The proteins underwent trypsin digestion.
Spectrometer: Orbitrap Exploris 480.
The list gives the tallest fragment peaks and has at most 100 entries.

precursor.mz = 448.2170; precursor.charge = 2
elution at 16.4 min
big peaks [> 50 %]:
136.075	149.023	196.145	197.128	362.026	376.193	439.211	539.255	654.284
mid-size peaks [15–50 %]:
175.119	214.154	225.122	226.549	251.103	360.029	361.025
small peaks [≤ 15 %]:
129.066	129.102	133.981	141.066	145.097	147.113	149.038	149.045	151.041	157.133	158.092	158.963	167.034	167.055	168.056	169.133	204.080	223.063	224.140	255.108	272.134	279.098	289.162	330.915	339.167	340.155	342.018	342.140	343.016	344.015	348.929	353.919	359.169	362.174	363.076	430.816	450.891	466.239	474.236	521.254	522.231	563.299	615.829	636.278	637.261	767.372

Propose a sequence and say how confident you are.
* QLDYSNR - 0.99

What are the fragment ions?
{"y1": 175.119, "y2": 289.162, "y3": 376.193, "y4": 539.255, "y5": 654.284, "y6": 767.372, "y1-NH3": 158.092, "y2-NH3": 272.134, "y3-NH3": 359.169, "y4-NH3": 522.231, "y5-H2O": 636.278, "y5-NH3": 637.261, "b2-H2O": 224.140, "b2-NH3": 225.122, "b3-H2O": 339.167, "a2": 214.154, "precursor-H2O++": 439.211, "int. YS": 251.103, "int. DY": 279.098, "immonium Y": 136.075}

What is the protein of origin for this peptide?
Importin-95 (FOMPIDRAFT_1025098, S8F6Q1, Fomitopsis schrenkii), residues 73 to 79.

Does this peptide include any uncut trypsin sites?
Zero.

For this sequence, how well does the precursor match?
The calculated m/z comes out at 448.2170, for an error of -0.1 ppm.